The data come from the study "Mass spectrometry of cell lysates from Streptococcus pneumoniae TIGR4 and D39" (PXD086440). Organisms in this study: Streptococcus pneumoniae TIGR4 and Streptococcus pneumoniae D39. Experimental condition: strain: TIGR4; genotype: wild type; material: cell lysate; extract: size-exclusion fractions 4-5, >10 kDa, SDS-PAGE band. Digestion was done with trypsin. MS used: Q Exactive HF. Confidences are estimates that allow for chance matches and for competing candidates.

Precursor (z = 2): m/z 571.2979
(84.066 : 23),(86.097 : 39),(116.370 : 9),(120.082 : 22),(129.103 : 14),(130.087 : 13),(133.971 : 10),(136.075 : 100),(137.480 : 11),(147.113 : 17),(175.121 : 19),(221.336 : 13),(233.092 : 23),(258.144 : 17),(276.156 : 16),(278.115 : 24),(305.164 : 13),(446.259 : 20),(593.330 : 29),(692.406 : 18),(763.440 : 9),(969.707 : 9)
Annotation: 147.113: y1; 276.156: y2; 446.259: y4; 593.330: y5; 692.406: y6; 763.440: y7; 278.115: b2; 129.103: y1-H2O; 130.087: y1-NH3; 258.144: y2-H2O; 86.097: immonium L/I; 120.082: immonium F; 136.075: immonium Y
Top hit: YNTAVFGIEK [0.99]
Molecular formula: C53H80N12O16
Monoisotopic mass: 1140.5815 Da
Precursor error: -0.2 ppm
Matched intensity: 72%
Cleavages seen: 7 of 9
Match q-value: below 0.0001
Organism: Streptococcus pneumoniae
Observed mass: 1140.581 Da
Residues whose order the peaks leave open: Y1-N2, G7-I8